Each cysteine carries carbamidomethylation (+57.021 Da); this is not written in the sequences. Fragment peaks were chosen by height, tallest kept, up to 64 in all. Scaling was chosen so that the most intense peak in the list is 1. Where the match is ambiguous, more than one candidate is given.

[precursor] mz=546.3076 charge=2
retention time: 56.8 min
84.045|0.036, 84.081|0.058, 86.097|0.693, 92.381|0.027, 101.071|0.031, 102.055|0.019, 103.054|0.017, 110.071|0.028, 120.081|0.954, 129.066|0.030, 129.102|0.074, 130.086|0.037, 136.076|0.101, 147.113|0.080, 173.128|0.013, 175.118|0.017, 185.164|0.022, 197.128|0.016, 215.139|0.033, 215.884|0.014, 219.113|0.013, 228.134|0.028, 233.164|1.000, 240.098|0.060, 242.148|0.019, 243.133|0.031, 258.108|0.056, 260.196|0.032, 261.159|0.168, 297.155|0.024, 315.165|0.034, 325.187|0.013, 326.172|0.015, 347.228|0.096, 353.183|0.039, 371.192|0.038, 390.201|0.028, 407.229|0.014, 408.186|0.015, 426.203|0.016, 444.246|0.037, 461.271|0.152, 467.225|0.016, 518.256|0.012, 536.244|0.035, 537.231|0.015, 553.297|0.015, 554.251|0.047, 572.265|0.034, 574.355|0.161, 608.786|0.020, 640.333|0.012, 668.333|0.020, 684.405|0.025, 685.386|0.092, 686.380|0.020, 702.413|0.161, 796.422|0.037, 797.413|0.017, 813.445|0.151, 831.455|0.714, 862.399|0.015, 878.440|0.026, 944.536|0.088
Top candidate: FIEQLNSLK, 0.99
Chemical formula: C50H82N12O15 | Explained intensity: 89% | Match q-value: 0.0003 | Source protein: WG containing repeat-containing protein (PBR_1795, D8DW84) | Residues the ladder does not order: none
Interpreted peaks:
84.045|0.036 "immonium E-H2O", 84.081|0.058 "immonium K-NH3", 86.097|0.693 "immonium L/I", 92.381|0.027 "unassigned", 101.071|0.031 "immonium Q", 102.055|0.019 "immonium E", 103.054|0.017 "unassigned", 110.071|0.028 "unassigned", 120.081|0.954 "immonium F", 129.066|0.030 "unassigned", 129.102|0.074 "y1-H2O+", 130.086|0.037 "y1-NH3+", 136.076|0.101 "unassigned", 147.113|0.080 "y1+", 173.128|0.013 "unassigned", 175.118|0.017 "unassigned", 185.164|0.022 "unassigned", 197.128|0.016 "unassigned", 215.139|0.033 "internal IE-CO", 215.884|0.014 "unassigned", 219.113|0.013 "unassigned", 228.134|0.028 "internal LN", 233.164|1.000 "a2+", 240.098|0.060 "internal EQ-H2O", 242.148|0.019 "internal QL", 243.133|0.031 "internal IE", 258.108|0.056 "internal EQ", 260.196|0.032 "y2+", 261.159|0.168 "b2+", 297.155|0.024 "internal LNS-H2O", 315.165|0.034 "internal LNS", 325.187|0.013 "unassigned", 326.172|0.015 "unassigned", 347.228|0.096 "y3+", 353.183|0.039 "internal IEQ-H2O", 371.192|0.038 "internal IEQ", 390.201|0.028 "b3+", 407.229|0.014 "y7-H2O++", 408.186|0.015 "unassigned", 426.203|0.016 "unassigned", 444.246|0.037 "y4-NH3+", 461.271|0.152 "y4+", 467.225|0.016 "unassigned", 518.256|0.012 "b4+", 536.244|0.035 "unassigned", 537.231|0.015 "unassigned", 553.297|0.015 "unassigned", 554.251|0.047 "unassigned", 572.265|0.034 "unassigned", 574.355|0.161 "y5+", 608.786|0.020 "unassigned", 640.333|0.012 "unassigned", 668.333|0.020 "unassigned", 684.405|0.025 "y6-H2O+", 685.386|0.092 "y6-NH3+", 686.380|0.020 "unassigned", 702.413|0.161 "y6+", 796.422|0.037 "unassigned", 797.413|0.017 "unassigned", 813.445|0.151 "y7-H2O+", 831.455|0.714 "y7+", 862.399|0.015 "unassigned", 878.440|0.026 "unassigned", 944.536|0.088 "y8+"

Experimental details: organism=Segatella baroniae B14. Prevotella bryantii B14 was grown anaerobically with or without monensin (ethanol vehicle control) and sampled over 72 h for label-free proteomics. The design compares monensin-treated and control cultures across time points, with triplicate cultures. Experimental condition: strain: B14; material: cells; medium: M2-B. The sample was digested using trypsin. Spectra were acquired by HCD fragmentation; the instrument was Q Exactive HF.